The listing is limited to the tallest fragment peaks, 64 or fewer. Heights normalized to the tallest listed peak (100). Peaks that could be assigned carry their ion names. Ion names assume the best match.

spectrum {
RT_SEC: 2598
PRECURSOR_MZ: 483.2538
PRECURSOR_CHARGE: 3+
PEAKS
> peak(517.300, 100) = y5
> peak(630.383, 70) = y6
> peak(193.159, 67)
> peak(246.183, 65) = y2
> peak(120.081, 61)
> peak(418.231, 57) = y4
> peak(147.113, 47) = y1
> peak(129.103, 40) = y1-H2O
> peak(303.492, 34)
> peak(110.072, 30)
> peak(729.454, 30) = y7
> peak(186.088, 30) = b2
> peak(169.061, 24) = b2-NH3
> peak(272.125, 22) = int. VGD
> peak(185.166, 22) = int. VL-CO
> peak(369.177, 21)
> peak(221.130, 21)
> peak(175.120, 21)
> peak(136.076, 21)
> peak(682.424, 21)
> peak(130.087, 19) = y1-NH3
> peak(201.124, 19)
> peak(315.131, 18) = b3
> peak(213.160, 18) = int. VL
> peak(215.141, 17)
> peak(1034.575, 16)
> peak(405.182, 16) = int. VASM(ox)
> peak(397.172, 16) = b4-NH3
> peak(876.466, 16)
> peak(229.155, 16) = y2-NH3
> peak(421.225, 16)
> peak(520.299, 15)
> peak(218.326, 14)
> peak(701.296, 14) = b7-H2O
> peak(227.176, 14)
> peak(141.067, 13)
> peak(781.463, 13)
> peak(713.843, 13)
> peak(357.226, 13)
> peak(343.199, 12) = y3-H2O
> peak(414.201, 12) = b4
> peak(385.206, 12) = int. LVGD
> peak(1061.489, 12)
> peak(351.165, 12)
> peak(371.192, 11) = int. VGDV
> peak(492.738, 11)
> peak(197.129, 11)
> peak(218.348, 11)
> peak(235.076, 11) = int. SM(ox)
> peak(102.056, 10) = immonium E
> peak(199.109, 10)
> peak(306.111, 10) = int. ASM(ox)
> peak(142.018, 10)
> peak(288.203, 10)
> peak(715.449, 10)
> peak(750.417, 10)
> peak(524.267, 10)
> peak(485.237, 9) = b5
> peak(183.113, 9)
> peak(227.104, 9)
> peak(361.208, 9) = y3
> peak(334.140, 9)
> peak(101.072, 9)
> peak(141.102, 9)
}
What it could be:
1. ANEVASM(ox)VLVGDVK | 99%
Matched intensity: 53% | Cleavages seen: 11 of 13 | Neutral mass: 1446.740 Da

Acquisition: This sample is of Drosophila melanogaster origin. The sample: material: cultured cells; medium: Schneider's Drosophila medium; time: 48 h. Enzyme: trypsin. The measurements used Q Exactive HF as the mass spectrometer and HCD for fragmentation.